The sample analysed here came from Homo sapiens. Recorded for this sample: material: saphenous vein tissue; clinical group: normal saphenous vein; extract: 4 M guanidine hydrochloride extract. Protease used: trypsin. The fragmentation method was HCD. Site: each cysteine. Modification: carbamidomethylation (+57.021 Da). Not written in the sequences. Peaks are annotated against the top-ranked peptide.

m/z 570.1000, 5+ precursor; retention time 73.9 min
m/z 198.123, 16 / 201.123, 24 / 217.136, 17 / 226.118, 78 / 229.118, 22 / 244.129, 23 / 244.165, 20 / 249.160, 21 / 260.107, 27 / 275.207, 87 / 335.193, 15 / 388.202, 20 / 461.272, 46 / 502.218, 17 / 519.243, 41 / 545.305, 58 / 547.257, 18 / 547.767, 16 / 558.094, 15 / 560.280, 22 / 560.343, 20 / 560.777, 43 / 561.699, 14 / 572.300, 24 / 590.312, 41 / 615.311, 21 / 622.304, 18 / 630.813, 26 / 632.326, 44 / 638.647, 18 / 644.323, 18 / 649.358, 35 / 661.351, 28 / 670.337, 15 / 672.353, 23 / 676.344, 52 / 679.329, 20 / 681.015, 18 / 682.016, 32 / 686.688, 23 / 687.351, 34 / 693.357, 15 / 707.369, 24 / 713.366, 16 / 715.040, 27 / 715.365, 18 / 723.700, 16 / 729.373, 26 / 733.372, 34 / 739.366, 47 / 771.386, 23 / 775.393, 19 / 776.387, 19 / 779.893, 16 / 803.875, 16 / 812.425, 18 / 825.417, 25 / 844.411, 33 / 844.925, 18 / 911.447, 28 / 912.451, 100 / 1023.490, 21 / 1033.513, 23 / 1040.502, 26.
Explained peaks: 275.207 (y2), 461.272 (y4), 572.300 (y5-H2O), 590.312 (y5), 622.304 (y11-NH3^2), 630.813 (y11^2), 644.323 (y17^3), 661.351 (y6), 682.016 (y18^3), 686.688 (b17^3), 687.351 (y12^2), 729.373 (b18^3), 779.893 (y14^2), 844.411 (y15^2)
Best match: [Carbamyl]-KMQMLKLDKENALDRAEQAEADKK
How sure: 0.35
Competing matches: [Carbamyl]-KMQMLKLDKENAIDRAEQAEADKK, 0.35; KMQMLKLDK[Carbamyl]ENALDRAEQAEADKK, 0.10; KMQMLK[Carbamyl]LDKENALDRAEQAEADKK, 0.10
Neutral mass: 2845.464 Da